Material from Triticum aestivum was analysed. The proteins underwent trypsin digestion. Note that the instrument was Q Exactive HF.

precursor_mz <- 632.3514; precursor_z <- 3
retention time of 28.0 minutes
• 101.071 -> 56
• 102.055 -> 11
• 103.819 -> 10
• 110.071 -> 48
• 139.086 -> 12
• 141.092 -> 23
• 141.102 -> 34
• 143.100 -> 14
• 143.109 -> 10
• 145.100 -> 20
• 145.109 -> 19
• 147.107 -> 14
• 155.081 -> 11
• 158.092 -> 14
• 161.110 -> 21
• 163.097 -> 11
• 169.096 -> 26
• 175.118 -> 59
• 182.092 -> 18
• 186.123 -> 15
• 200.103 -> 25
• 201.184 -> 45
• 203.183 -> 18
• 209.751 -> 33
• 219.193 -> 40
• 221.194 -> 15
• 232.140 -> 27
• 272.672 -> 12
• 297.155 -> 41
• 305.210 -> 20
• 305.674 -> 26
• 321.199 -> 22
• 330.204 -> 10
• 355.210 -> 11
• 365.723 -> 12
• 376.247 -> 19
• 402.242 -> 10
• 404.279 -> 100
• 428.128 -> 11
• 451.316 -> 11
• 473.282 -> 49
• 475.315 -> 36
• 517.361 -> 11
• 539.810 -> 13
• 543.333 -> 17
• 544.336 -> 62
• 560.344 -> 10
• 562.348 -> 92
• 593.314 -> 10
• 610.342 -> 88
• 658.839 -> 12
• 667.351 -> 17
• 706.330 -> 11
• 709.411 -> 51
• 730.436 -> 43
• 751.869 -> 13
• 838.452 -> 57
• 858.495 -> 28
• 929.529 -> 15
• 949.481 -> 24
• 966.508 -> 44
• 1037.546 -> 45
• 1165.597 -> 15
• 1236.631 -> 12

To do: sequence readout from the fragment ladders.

In neutral form, the 3+ precursor at m/z 632.3514 has a mass of 1894.032 Da.

We read the y series from the C-terminus, starting from water plus a proton (19.018):
y1 175.118: +156.100 = R
y3 402.242: +227.124 = a gap that may be A + R, or L/I + N, or Q + V (this step gives no order)
y4 473.282: +71.040 = A
y5 610.342: +137.060 = H
y6 709.411: +99.069 = V
y7 838.452: +129.041 = E
y8 966.508: +128.056 = Q
y9 1037.546: +71.038 = A
y10 1165.597: +128.051 = Q
y11 1236.631: +71.034 = A
From the last y ion to the whole peptide (MH+): 658.41 = residues not identified by this step

b-ion series, N-terminus onward, starting at 1.007 (a proton):
b1 404.279: +403.272 = V with the terminal +304.21
b2 475.315: +71.036 = A
b3 562.348: +87.033 = S
b5 730.436: +168.088 = a gap that may be A + P (this step gives no order)
b6 858.495: +128.059 = Q
b7 929.529: +71.034 = A

b 562.348 plus y 1236.631 differs from the neutral mass plus two protons by 97.07 = P

Putting the steps together: (+304.21)-VASPAQAQEVHA[227.124 Da]R. This is not a full sequence.

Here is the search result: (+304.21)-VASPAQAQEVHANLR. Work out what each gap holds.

227.124: NL, 227.127 by calculation
Calculated mass 1894.033 Da; observed 1894.032 Da.

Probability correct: 0.99
Fragment matches: Q immonium 101.071; E immonium 102.055; H immonium 110.071; internal PA-CO 141.102; y1-NH3 158.092; internal PA 169.096; y1 175.118; internal AQ 200.103; internal PAQ 297.155; intact tag 305.210; y5 2+ 305.674; y6 2+ 355.210; y3 402.242; b1 404.279; y4 473.282; b2 475.315; b3-H2O 544.336; b3 562.348; y5-NH3 593.314; y5 610.342; y12-NH3 2+ 658.839; y12 2+ 667.351; y6 709.411; b5 730.436; y7 838.452; b6 858.495; b7 929.529; y8-NH3 949.481; y8 966.508; y9 1037.546; y10 1165.597; y11 1236.631